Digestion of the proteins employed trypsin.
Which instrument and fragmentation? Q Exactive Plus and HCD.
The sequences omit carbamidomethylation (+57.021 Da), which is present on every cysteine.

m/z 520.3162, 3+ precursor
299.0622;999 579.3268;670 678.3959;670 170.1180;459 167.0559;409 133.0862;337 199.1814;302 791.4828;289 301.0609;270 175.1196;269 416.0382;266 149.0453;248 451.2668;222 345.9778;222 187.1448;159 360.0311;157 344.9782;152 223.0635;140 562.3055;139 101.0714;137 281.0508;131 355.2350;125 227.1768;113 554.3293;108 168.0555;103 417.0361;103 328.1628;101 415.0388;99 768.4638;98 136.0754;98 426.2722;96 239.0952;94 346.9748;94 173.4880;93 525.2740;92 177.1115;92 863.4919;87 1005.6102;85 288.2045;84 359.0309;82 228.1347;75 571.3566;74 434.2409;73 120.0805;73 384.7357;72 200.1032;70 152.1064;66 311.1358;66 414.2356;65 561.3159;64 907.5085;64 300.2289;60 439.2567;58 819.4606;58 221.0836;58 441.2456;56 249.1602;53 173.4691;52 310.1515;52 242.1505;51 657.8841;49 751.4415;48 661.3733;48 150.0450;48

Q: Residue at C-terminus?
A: That is arginine (R).

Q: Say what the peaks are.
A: 101.0714 = Imm-Q; 136.0754 = Imm-Y; 175.1196 = y1; 199.1814 = a2; 227.1768 = b2; 288.2045 = y2; 328.1628 = internal-QAQ; 355.2350 = b3; 384.7357 = b6 2+; 414.2356 = internal-AQK[hydroxyisobutyryl]; 426.2722 = b4; 434.2409 = y3-NH3; 441.2456 = internal-LQAQ; 451.2668 = y3; 554.3293 = b5; 561.3159 = y4-H2O; 562.3055 = y4-NH3; 579.3268 = y4; 661.3733 = y5-NH3; 678.3959 = y5; 751.4415 = b6-NH3; 768.4638 = b6; 791.4828 = y6; 1005.6102 = y7

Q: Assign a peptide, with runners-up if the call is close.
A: LLQAQK[hydroxyisobutyryl]LVQYLR
How sure: 90%

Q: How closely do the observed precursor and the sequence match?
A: The deviation from the calculated m/z of 520.3154 is +1.6 ppm.

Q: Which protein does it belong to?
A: Spectrin alpha chain, non-erythrocytic 1 (Sptan1, P16546), residues 145 to 156.